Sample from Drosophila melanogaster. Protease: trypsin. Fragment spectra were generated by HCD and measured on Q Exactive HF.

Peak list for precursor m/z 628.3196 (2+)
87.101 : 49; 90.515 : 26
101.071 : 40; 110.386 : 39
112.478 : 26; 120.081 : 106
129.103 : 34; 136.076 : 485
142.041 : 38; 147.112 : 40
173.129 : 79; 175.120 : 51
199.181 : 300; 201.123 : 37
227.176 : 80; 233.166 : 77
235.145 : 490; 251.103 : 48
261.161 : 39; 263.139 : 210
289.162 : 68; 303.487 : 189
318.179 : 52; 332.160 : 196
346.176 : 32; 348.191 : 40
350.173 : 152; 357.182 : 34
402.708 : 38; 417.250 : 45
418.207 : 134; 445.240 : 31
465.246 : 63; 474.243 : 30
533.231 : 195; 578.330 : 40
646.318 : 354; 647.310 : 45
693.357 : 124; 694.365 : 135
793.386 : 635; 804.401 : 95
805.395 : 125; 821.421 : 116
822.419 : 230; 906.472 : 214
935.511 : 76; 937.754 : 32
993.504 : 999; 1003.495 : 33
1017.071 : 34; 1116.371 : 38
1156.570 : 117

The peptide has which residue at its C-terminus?
It is arginine (R).

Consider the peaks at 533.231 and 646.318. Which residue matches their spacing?
The step is 113.087; leucine or isoleucine (L/I) has residue mass 113.084 and matches it.

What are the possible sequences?
VYSLFLDENR (99%)

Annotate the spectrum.
Imm-F 120.08; Imm-Y 136.08; int SL-CO 173.13; y1 175.12; int SL 201.12; int LF-CO 233.17; a2 235.15; int YS 251.10; int LF 261.16; b2 263.14; y2 289.16; b3-H2O 332.16; int SLF 348.19; b3 350.17; y3 418.21; b4-H2O 445.24; y4 533.23; y5 646.32; y6 793.39; y7 906.47; y8 993.50; y9 1156.57

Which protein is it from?
RuvB-like helicase 2 (rept, Q9V3K3), residues 425 to 434.

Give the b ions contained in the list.
b2 and b3.

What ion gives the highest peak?
The peak at m/z 993.504 belongs to y8, i.e. the last 8 residues (SLFLDENR), charge 1+.

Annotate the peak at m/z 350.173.
The m/z 350.173 peak is b3, meaning the first 3 residues (VYS), charge 1+.